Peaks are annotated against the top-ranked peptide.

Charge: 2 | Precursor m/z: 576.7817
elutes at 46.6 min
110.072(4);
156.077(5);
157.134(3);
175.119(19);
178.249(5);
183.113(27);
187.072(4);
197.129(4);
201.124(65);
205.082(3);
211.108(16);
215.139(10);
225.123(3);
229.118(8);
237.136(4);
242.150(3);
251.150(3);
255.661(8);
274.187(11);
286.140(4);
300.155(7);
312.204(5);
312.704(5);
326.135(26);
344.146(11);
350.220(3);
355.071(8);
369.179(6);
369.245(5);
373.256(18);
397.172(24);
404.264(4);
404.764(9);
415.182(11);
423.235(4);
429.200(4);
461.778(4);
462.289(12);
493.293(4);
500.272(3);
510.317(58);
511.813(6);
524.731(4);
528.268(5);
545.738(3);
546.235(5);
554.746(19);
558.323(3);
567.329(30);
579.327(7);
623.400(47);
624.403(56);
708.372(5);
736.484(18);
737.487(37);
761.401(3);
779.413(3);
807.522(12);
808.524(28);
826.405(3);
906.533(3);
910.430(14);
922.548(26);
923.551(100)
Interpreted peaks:
- 175.119: y1
- 215.139: a2
- 225.123: b2-H2O
- 423.235: y3
- 579.327: y5
- 708.372: y6
- 910.430: y8
Putative peptide: EISDEGVTFR
Probability correct: 0.90
Formula: C49H77N13O19 | Explained intensity: 7% | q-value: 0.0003 | Precursor neutral mass: 1151.549 Da | Order taken from the database: E1-I2, S3-D4, G6-V7, T8-F9
Probable second peptide in the scan: EVDALIHVVR, 2+, precursor 575.83. Ions: b2 229.118, y2 274.187, b3 344.146, y3 373.256, b4 415.182, y4 510.317, b5 528.268, y5 623.400, y6 736.484, y7 807.522, y8 922.548

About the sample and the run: Taxon: Moorella thermoacetica ATCC 39073. Recorded for this sample: strain: ATCC 39073. The digest was prepared with trypsin. Run on Orbitrap Fusion Lumos, fragmented with HCD.